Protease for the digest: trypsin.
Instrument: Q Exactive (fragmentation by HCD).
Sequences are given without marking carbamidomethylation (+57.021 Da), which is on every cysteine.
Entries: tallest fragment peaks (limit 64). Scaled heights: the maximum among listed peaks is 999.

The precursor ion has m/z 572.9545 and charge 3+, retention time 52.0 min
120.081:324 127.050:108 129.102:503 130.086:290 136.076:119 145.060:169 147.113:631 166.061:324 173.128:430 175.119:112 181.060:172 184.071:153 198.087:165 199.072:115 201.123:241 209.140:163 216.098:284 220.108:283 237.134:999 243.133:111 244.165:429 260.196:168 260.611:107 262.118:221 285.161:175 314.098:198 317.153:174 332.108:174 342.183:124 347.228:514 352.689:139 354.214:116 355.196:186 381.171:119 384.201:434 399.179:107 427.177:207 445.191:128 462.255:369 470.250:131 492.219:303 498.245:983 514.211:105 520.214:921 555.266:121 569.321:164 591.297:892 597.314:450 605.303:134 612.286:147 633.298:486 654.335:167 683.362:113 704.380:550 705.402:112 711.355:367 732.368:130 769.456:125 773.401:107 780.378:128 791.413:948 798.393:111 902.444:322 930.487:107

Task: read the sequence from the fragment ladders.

The precursor appears at m/z 572.9545 with charge 3+; its neutral mass is 1715.842 Da.

y series from the C-terminal end, starting value H2O + H+ (19.018):
y1 147.113: +128.095 = K
y2 260.196: +113.083 = L/I
y3 347.228: +87.032 = S
y4 462.255: +115.027 = D
y5 591.297: +129.042 = E
y6 704.380: +113.083 = L/I
y7 791.413: +87.033 = S
Between the last y ion and the whole peptide (MH+): 925.44 = residues not identified by this step

The b series is read from the N-terminus and starts from a proton (1.007):
b2 237.134: +236.127 = a gap that fits H + V (order open)
b3 384.201: +147.067 = F
b4 498.245: +114.044 = N
b5 597.314: +99.069 = V
b6 654.335: +57.021 = G
b7 711.355: +57.020 = G
b8 798.393: +87.038 = S

Between the cleavages of b 798.393 and y 791.413, by the precursor mass: 128.05 = Q

What the steps support is [236.127]FNVGGSQSLEDSLK; they leave the rest open. I and L are not distinguished.

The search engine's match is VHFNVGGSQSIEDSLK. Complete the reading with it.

236.127: VH, 236.127 by calculation
Peptide mass: 1715.848 Da (calculated).

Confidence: 99%
Fragment matches: 147.11 (y1); 260.20 (y2); 347.23 (y3); 462.26 (y4); 591.30 (y5); 704.38 (y6); 791.41 (y7); 237.13 (b2); 384.20 (b3); 498.25 (b4); 597.31 (b5); 654.34 (b6); 711.36 (b7); 798.39 (b8); 129.10 (y1-H2O); 130.09 (y1-NH3); 773.40 (y7-H2O); 902.44 (y8-NH3); 780.38 (b8-H2O); 555.27 (b11-NH3^2); 209.14 (a2); 470.25 (a4); 569.32 (a5); 683.36 (a7); 127.05 (internal-GS-H2O); 145.06 (internal-GS); 173.13 (internal-SI-CO); 198.09 (internal-SQ-H2O); 201.12 (internal-SI); 216.10 (internal-SQ); 243.13 (internal-IE); 262.12 (internal-FN); 314.10 (internal-EDS-H2O); 332.11 (internal-EDS); 399.18 (internal-HFN); 445.19 (internal-SIED); 120.08 (imm. F)